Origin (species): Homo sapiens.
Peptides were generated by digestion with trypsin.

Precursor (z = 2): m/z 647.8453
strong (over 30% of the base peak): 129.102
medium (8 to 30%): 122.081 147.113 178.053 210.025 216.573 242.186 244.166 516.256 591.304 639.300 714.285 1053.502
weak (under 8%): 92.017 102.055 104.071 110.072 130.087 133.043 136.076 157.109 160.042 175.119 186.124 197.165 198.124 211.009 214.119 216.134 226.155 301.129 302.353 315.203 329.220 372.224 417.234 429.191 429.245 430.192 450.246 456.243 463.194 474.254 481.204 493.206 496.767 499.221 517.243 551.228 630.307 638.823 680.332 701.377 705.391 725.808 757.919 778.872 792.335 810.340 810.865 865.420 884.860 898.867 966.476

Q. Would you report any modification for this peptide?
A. Yes, the peptide is modified: carbamidomethylation on C5.

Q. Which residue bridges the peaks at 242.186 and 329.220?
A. It works out to 87.034, which fits serine (S) (residue mass 87.032).

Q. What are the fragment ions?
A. 129.102 [y1-H2O]; 130.087 [y1-NH3]; 133.043 [immonium C(cam)]; 136.076 [immonium Y]; 147.113 [y1]; 226.155 [y2-H2O]; 242.186 [b2]; 244.166 [y2]; 315.203 [y3]; 329.220 [b3]; 372.224 [y4]; 429.245 [y5]; 591.304 [y11++]; 705.391 [y7]; 865.420 [y8]; 966.476 [y9]; 1053.502 [y10]

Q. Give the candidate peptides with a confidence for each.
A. LKSTC(cam)IYGGAPK
Confidence: very strong, 99%

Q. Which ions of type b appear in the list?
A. b2 and b3.